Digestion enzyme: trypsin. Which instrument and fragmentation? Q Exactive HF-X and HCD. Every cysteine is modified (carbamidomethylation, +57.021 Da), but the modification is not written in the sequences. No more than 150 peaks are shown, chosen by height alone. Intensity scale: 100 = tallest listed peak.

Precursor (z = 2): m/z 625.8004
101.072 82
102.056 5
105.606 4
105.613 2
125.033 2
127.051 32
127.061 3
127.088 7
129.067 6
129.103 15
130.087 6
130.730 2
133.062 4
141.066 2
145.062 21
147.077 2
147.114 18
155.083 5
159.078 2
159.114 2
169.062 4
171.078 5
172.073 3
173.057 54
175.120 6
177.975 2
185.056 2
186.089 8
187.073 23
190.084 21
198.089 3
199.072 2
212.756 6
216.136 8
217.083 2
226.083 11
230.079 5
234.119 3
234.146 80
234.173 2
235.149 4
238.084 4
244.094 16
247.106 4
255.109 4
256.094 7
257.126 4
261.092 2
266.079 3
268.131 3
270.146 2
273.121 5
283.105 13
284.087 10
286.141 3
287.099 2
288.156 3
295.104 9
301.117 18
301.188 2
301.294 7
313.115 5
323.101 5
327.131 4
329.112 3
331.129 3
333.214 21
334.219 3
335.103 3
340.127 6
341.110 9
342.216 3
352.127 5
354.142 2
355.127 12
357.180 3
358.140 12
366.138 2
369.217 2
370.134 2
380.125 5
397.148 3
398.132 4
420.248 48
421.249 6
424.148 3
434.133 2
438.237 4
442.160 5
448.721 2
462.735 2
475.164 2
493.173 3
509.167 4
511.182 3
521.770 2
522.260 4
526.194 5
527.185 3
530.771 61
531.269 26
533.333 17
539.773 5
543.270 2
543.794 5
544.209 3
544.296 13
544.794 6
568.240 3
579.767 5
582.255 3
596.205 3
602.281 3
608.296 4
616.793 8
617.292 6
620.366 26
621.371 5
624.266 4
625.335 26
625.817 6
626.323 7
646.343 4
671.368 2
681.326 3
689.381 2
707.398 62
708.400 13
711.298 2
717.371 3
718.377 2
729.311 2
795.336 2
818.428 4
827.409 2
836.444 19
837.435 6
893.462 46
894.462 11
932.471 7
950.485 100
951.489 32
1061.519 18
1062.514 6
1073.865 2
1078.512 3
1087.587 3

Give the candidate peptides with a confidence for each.
GDQGGESSLSVSK
Conf.: almost certain, 99%

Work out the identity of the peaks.
imm. Q: 101.072
imm. E: 102.056
y1-H2O: 129.103
y1-NH3: 130.087
a2: 145.062
y1: 147.114
int GE-CO: 159.078
int GE-H2O: 169.062
b2: 173.057
int QG: 186.089
int GE: 187.073
int ES-H2O: 199.072
y2-H2O: 216.136
int ES: 217.083
y2: 234.146
y2 13C: 235.149
int DQ: 244.094
int SSL-H2O: 270.146
a3: 273.121
b3-H2O: 283.105
b3-NH3: 284.087
int SSL: 288.156
b3: 301.117
int GGES: 331.129
y3: 333.214
y3 13C: 334.219
b4-H2O: 340.127
b4-NH3: 341.110
b4: 358.140
b5-H2O: 397.148
b5-NH3: 398.132
y4: 420.248
y4 13C: 421.249
b6-H2O: 526.194
y11-H2O^2: 530.771
y11-H2O^2 13C: 531.269
y5: 533.333
y11^2: 539.773
b6: 544.209
prec-H2O^2: 616.793
prec-H2O^2 13C: 617.292
y6: 620.366
y6 13C: 621.371
y7-H2O: 689.381
y7: 707.398
y7 13C: 708.400
y8-H2O: 818.428
y8: 836.444
y8 13C: 837.435
y9: 893.462
y9 13C: 894.462
y10-H2O: 932.471
y10: 950.485
y10 13C: 951.489
y11-NH3: 1061.519
y11-NH3 13C: 1062.514